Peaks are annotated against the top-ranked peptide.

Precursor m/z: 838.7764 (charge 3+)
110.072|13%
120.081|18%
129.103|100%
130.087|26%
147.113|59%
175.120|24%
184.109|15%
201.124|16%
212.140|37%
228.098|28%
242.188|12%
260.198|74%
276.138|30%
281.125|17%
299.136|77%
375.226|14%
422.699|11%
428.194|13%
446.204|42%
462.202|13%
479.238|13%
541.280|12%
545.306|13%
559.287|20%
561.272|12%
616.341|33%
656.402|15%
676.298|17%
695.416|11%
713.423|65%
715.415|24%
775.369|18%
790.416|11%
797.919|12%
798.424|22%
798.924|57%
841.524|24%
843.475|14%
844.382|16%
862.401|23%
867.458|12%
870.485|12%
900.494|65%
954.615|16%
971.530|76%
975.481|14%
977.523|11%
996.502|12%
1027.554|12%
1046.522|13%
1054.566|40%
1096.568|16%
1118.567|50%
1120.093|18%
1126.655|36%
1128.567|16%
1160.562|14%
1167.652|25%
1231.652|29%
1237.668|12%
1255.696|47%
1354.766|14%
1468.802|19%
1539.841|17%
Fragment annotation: 147.11 y1, 260.20 y2, 375.23 y3, 656.40 y6, 713.42 y7, 841.52 y8, 1126.66 y11, 1255.70 y12, 1354.77 y13, 1468.80 y14, 1539.84 y15, 870.49 y17²⁺, 977.52 y19²⁺, 1120.09 y22²⁺, 276.14 b2, 462.20 b4, 561.27 b5, 676.30 b6, 775.37 b7, 862.40 b8, 975.48 b9, 1046.52 b10, 1160.56 b11, 129.10 y1-H2O, 130.09 y1-NH3, 242.19 y2-H2O, 695.42 y7-H2O, 1237.67 y12-H2O, 212.14 b2-CH4SO, 844.38 b8-H2O, 422.70 b8-H2O²⁺, 479.24 b9-H2O²⁺, 1096.57 b11-CH4SO, 201.12 int(SL)
Best candidate: M[+15.9949]KGEVDVSLANVEGDLKGPALDIK
Confidence in the match: secure, 99%
Runners-up: n/a
Modifications: oxidation on M1; Chemical formula: C108H184N28O38S; Intensity explained: 51%; Backbone bonds with an ion: 17 of 23; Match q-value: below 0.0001; Protein's organism: Homo sapiens; Observed mass: 2513.307 Da; Residues whose order the peaks leave open: M1-K2, G3-E4, G14-L16, P19-L21

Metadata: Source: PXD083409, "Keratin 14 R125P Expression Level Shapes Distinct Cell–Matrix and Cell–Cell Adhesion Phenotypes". The sample material stems from Homo sapiens. Experimental condition: material: integrin adhesion complexes from keratinocytes; time: 72 h culture; extract: DTBP-crosslinked integrin adhesion complex isolation, in-gel trypsin digestion. The proteins were cleaved with trypsin. The mass spectrometer was Q Exactive HF.